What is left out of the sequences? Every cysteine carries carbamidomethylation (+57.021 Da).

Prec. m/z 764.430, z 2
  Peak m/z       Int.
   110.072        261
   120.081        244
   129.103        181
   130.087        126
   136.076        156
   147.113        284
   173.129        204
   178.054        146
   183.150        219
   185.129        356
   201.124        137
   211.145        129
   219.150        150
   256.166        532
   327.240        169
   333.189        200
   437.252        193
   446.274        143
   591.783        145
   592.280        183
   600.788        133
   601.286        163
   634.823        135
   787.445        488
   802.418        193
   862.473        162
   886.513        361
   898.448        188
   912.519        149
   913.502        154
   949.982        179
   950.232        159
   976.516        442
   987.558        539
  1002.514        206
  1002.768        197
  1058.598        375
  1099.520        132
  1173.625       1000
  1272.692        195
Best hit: LAAVDATVNQVLASR (high)
PTMs: none
Chemical formula: C65H114N20O22
Calculated monoisotopic mass: 1526.8417 Da
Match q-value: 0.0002
Protein's organism: Homo sapiens
Stretches of unproven order: L1-A2, N9-V11, A13-R15
Matched peaks: 333.189: y3 +ASR; 446.274: y4 +L; 787.445: y7 +NQV; 886.513: y8 +V; 987.558: y9 +T; 1058.598: y10 +A; 1173.625: y11 +D; 1272.692: y12 +V; 185.129: b2 +LA; 256.166: b3 +A; 173.129: int TV-CO; 201.124: int TV

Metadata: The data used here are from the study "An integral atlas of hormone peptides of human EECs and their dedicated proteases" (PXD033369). The sample is from Homo sapiens. The sample: genotype: wild type. The peptides result from digestion with trypsin. MS/MS acquired on Orbitrap Exploris 480.